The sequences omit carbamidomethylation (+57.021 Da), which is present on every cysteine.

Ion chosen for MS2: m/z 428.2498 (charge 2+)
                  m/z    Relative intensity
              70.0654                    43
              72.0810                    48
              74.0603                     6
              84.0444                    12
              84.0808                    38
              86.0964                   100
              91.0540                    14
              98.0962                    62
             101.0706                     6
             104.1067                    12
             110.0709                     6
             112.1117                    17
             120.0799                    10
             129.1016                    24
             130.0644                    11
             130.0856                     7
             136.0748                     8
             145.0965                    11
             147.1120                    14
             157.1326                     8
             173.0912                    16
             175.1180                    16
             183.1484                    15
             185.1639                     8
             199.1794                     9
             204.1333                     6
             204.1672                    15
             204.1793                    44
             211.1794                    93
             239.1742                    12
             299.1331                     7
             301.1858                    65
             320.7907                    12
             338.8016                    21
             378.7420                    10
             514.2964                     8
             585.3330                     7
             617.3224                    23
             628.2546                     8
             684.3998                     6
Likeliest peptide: [Delta:H(2)C(2)]-LVGGTTPGK
Conf.: strong, 85%
Modifications: an acetaldehyde adduct on the N-terminus; Calculated monoisotopic mass: 854.4862 Da; Share of listed intensity explained: 58%; Bond coverage: 4 of 8; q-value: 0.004; Precursor neutral mass: 854.485 Da
Peak identities: [(86.0964, "imm. L/I"), (211.1794, "a2"), (301.1858, "y3"), (72.0810, "imm. V"), (70.0654, "imm. P"), (84.0808, "imm. K-NH3"), (129.1016, "y1-H2O"), (617.3224, "y7"), (112.1117, "a1"), (147.1120, "y1"), (239.1742, "b2"), (130.0856, "y1-NH3"), (74.0603, "imm. T"), (204.1333, "y2")]

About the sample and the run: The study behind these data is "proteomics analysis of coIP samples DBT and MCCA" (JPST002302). The sample was taken from Mus musculus. Enzyme used for proteolysis: trypsin. Run on Q Exactive, fragmented with HCD.